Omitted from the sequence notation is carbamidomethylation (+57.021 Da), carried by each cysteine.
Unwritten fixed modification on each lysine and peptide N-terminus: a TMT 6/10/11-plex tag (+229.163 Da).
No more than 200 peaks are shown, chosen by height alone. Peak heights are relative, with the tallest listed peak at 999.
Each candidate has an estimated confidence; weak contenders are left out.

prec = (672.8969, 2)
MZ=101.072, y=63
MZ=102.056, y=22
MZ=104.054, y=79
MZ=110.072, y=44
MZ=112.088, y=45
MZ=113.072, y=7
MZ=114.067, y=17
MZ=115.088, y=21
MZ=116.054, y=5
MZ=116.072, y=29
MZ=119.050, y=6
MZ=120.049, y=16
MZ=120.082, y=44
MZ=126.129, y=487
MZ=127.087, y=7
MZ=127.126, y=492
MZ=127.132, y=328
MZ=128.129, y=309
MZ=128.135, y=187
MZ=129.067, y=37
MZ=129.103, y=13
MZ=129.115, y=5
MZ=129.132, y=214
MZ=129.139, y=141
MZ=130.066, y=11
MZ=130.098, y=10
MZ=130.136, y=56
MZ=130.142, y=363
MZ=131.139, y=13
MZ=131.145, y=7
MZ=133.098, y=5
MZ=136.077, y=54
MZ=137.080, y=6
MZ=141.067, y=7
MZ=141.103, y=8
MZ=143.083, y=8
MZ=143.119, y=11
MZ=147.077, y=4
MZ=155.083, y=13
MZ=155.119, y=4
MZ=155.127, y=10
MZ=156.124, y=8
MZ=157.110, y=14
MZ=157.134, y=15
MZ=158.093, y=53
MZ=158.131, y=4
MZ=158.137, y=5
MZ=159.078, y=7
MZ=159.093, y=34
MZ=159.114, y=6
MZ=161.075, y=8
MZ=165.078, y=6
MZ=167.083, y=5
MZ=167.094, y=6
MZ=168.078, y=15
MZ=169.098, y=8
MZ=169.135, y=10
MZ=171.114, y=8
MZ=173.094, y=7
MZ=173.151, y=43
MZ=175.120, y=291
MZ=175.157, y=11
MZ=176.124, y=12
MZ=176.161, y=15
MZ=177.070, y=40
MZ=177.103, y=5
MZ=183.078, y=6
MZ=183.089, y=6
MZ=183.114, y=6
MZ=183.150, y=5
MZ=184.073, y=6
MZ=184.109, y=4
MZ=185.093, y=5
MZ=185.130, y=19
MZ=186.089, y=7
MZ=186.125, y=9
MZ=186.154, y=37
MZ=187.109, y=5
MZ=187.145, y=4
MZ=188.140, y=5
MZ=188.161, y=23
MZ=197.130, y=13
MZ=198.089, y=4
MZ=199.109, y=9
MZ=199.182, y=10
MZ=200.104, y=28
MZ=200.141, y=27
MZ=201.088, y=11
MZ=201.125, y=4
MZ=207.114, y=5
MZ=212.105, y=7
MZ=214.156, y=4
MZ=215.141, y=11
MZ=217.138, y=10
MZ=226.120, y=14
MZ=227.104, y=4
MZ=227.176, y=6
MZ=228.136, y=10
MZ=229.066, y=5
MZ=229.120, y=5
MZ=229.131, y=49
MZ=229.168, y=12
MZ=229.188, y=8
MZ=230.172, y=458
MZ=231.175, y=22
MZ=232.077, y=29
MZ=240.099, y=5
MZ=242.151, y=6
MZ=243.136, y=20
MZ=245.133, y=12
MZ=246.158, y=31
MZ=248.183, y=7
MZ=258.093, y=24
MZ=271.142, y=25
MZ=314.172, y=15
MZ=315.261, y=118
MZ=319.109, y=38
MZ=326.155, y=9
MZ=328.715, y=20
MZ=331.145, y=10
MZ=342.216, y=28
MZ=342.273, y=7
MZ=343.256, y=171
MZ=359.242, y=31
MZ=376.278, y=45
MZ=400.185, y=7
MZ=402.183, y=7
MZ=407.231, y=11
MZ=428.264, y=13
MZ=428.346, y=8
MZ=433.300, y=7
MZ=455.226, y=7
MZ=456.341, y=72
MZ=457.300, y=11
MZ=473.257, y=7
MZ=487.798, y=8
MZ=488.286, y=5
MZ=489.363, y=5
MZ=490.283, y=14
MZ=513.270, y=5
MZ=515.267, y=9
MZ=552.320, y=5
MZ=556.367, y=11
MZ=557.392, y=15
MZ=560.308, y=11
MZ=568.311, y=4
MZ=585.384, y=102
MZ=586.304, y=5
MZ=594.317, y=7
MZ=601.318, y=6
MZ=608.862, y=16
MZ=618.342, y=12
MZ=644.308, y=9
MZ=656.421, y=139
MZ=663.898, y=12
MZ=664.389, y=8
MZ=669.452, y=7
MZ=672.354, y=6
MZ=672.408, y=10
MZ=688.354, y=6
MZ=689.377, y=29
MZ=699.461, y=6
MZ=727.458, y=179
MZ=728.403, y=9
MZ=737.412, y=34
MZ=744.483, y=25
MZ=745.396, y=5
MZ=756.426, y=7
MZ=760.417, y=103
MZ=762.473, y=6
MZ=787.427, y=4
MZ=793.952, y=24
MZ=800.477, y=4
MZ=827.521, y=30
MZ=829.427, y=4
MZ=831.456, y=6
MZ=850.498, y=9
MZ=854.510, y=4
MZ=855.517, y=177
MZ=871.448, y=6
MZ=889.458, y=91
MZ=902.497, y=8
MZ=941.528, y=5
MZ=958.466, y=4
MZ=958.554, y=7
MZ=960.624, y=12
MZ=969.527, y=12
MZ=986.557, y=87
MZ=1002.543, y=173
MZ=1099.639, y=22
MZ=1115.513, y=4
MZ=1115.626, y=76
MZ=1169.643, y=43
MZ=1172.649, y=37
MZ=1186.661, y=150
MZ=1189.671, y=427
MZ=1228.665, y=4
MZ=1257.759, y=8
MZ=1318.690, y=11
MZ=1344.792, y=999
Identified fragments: precursor = 1344.792, tag reporter = 127.126, tag reporter = 126.129, whole tag = 230.172, tag reporter = 130.142, tag reporter = 127.132, tag reporter = 128.129, y1 = 175.120, tag reporter = 129.132, tag reporter = 128.135, b5 = 727.458, b6 = 855.517, y9 = 1002.543, b1 = 343.256, tag reporter = 129.139, b4 = 656.421, a1 = 315.261, y7 = 760.417, b3 = 585.384, y8 = 889.458, b7 = 986.557, M immonium = 104.054, b2 = 456.341, Q immonium = 101.072, tag reporter = 130.136, y1-NH3 = 158.093, y2-NH3 = 229.131, R-NH3 immonium = 112.088, y2 = 246.158, y3 = 359.242, a6 = 827.521, y6 = 689.377, y3-NH3 = 342.216, AAQ internal = 271.142, b8 = 1099.639, whole tag M+1 = 231.175, E immonium = 102.056, a3 = 557.392, LEA internal = 314.172, y4 = 490.283, y1-H2O = 157.110, tag reporter = 131.139, precursor-H2O++ = 663.898, y1 M+1 = 176.124, y5 = 618.342, b7-NH3 = 969.527, AQM internal = 331.145, a2 = 428.346, precursor-NH3++ = 664.389, EAAQ internal = 400.185, tag reporter = 131.145, AAQM internal = 402.183, y4-NH3 = 473.257, y5-NH3 = 601.318, a5 = 699.461, y8-H2O = 871.448, R immonium = 129.115
Candidate sequences: {"LLEAAQMLAR": "very high"}
Chemical formula: C56[13C]4H106N15[15N]O16S
Calculated mass: 1343.7798 Da
Precursor mass error: -0.4 ppm
Matched intensity: 73%
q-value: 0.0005
Observed mass: 1343.779 Da

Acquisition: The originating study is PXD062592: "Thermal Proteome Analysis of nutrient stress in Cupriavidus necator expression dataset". Source species: Cupriavidus necator H16. Experimental condition: strain: H16; material: cells. Protein digestion was performed with trypsin. Data acquired on Q Exactive. The software merged each recognised isotope cluster into one peak at charge 1.